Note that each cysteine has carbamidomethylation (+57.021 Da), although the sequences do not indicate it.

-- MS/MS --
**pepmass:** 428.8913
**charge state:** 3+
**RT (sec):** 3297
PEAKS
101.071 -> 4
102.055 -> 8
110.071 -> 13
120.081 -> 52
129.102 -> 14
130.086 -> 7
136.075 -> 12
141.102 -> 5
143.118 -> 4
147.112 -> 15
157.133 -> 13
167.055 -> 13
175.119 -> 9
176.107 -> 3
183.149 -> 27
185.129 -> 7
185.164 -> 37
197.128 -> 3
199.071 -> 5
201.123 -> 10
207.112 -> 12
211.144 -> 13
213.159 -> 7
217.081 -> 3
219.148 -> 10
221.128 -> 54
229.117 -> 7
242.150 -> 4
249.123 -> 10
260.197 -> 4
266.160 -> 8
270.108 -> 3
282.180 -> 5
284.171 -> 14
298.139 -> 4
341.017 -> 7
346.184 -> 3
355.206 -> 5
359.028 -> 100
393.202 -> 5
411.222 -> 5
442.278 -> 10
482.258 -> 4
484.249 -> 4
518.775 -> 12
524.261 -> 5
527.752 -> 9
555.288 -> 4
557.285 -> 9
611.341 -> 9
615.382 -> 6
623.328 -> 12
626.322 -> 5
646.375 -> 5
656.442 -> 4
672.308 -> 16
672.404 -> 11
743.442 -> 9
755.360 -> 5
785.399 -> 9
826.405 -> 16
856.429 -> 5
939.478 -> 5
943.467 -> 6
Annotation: 147.112 = y1 +K; 284.171 = y2 +H; 557.285 = y4 +CL; 672.308 = y5 +D; 785.399 = y6 +L; 393.202 = y6^2+; 856.429 = y7 +A; 943.467 = y8 +S; 213.159 = b2 +LV; 129.102 = y1-H2O; 130.086 = y1-NH3; 266.160 = y2-H2O; 527.752 = y9-H2O^2+; 411.222 = b4-H2O; 482.258 = b5-H2O; 185.164 = a2; 102.055 = immonium E; 110.071 = immonium H
Candidates, best first:
1) LVESALDCLHK (near certain, 99%)
Modified residues: only the fixed ones; Calculated monoisotopic mass: 1283.6544 Da; Bond coverage: 8 of 10; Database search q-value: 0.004; Neutral mass: 1283.652 Da; Order not shown by the fragments: L1-V2, C8-L9
Another precursor seems to contribute: IAGVEVLR/2 at m/z 428.77, with 175.119 = y1; 185.129 = b2; 242.150 = b3; 615.382 = y5; 672.404 = y6; 743.442 = y7

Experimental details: Organism(s): Marchantia polymorpha. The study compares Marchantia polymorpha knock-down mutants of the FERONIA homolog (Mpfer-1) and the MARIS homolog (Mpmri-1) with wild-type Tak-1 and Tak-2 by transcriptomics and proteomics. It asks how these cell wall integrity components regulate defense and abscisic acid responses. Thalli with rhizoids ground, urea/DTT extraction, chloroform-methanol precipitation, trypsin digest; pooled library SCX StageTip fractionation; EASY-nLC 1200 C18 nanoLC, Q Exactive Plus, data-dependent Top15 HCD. Experimental condition: run type: fraction series; material: thallus with rhizoids; pooled conditions: Tak-1, Tak-2, Mpfer-1, Mpmri-1; extract: strong cation exchange fractionation; fraction: SCX fraction 8. For digestion, trypsin was used. Instrument used: Q Exactive Plus. Fragmentation used: HCD.